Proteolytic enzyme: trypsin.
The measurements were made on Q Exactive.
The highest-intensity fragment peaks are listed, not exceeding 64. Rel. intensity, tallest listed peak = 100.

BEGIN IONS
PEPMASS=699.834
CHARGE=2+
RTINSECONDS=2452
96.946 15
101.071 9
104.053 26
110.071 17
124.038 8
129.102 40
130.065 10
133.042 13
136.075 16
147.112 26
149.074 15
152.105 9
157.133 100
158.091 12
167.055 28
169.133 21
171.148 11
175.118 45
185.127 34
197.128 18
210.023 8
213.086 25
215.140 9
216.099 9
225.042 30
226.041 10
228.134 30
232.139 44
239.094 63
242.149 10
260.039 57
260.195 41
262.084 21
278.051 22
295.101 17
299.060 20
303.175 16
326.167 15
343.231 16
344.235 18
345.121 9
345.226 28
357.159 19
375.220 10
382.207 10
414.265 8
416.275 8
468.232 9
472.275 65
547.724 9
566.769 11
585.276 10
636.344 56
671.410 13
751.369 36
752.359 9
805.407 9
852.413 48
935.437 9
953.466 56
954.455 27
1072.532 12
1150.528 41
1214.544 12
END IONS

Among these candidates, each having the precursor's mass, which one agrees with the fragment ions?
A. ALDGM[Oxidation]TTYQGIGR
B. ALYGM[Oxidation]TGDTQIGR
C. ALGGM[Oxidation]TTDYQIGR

It is C, ALGGM[Oxidation]TTDYQIGR.

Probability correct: 0.99
Ion assignments: 101.071 imm. Q, 104.053 imm. M, 136.075 imm. Y, 157.133 a2, 158.091 y1-17, 175.118 y1, 185.127 b2, 228.134 LGG internal, 232.139 y2, 242.149 b3, 262.084 GGM[Oxidation] internal, 345.226 y3, 382.207 b5-64, 468.232 y8-18^2+, 636.344 y5, 751.369 y6, 852.413 y7, 953.466 y8, 1214.544 y11